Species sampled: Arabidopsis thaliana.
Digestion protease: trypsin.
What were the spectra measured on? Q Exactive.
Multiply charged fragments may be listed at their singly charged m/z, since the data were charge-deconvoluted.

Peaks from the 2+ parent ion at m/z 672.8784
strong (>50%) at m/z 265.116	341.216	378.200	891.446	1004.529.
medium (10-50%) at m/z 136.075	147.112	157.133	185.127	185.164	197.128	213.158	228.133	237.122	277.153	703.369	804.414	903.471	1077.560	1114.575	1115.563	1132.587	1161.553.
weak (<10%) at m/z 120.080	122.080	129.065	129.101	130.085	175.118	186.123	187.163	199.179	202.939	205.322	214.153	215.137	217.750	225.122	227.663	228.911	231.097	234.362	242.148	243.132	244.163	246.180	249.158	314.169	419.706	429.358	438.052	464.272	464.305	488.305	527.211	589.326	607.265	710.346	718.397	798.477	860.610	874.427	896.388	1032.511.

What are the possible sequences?
LVQLSTNSNQIK
Reliability: firm, 99%

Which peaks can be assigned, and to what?
891.45 is y8, 1004.53 is y9, 341.22 is b3, 185.16 is a2, 1114.58 is y10-H2O, 804.41 is y7, 213.16 is b2, 147.11 is y1, 1132.59 is y10, 703.37 is y6, 1115.56 is y10-NH3, 228.13 is internal VQ, 589.33 is y5, 129.10 is y1-H2O, 242.15 is internal QL, 214.15 is internal QL-CO, 874.43 is y8-NH3, 130.09 is y1-NH3

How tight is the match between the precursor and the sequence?
Referenced to the computed m/z of 672.8777, the error is +1.0 ppm.

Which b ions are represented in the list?
b2 and b3.

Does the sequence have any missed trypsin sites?
Missed cleavages: none.

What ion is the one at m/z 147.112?
m/z 147.112 is assigned as y1, that is, the last residue (K), charge 1+.